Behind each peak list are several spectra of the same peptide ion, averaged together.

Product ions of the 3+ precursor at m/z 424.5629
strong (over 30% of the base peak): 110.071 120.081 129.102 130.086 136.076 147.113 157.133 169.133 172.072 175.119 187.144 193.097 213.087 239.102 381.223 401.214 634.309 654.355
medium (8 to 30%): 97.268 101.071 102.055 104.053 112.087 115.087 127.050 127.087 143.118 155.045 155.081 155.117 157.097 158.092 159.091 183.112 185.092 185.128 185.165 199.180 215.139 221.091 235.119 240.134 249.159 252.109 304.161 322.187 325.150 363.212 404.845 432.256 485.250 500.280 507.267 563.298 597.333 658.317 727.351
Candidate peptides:
  GNIGYIGPVPER, 99%
Modifications: none
Molecular formula: C57H90N16O17
Theoretical neutral mass: 1270.6670 Da
Explained intensity: 28%
Bond coverage: 7 of 11
Source protein: Xaa-Pro dipeptidase (pepQ, P21165)
Protein's organism: Escherichia coli
Order not shown by the fragments: G1-N2, I3-I6
Annotation: E immonium at 102.06; R-NH3 immonium at 112.09; Y immonium at 136.08; b2-NH3+ at 155.05; y1-NH3+ at 158.09; b2+ at 172.07; y1+ at 175.12; y2+ at 304.16; b4-NH3+ at 325.15; y3+ at 401.21; y4+ at 500.28; y5+ at 597.33; y6+ at 654.36; b7-NH3+ at 658.32

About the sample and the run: Species of origin: Escherichia coli. Tandem mass spectra were obtained by HCD.